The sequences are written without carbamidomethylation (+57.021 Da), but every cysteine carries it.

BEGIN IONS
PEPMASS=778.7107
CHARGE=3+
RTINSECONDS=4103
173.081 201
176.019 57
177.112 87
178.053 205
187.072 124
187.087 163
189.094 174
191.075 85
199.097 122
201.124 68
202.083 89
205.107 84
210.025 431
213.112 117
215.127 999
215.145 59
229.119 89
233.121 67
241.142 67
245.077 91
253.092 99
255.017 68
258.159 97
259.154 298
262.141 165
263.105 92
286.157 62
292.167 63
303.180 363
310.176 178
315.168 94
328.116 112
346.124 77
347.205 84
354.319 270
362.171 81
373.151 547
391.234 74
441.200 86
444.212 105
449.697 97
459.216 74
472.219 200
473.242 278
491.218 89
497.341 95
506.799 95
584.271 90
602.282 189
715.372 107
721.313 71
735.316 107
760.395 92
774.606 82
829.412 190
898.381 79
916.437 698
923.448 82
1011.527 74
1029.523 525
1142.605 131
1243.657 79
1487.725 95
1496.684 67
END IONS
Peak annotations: 310.176 (y2 +YK), 473.242 (y3 +Y), 602.282 (y4 +E), 715.372 (y5 +I), 829.412 (y6 +N), 916.437 (y7 +S), 1029.523 (y8 +L), 1142.605 (y9 +L), 1243.657 (y10 +T), 1487.725 (y12 +DE), 187.072 (b2 +DA), 373.151 (b3 +W), 472.219 (b4 +V), 292.167 (y2-H2O), 584.271 (y4-H2O), 923.448 (y15-NH3(2+)), 315.168 (int. LSN), 328.116 (int. DET-H2O), 346.124 (int. DET), 362.171 (int. VFD), 444.212 (int. SNIE)
Assignment: DAWVFDIDETLLSNIEYYK (firm, 99%)
Mods: none; Calculated mass: 2333.1103 Da; Backbone bonds with an ion: 13 of 18; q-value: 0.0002; Precursor neutral mass: 2333.110 Da

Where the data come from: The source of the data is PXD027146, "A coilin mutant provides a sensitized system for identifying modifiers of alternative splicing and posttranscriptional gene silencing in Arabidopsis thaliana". The biological material was derived from Arabidopsis thaliana. Sample conditions: strain: Col-0; material: seedlings; time: 2 weeks old. The protein sample was treated with trypsin for digestion. Data were collected with HCD fragmentation on Q Exactive.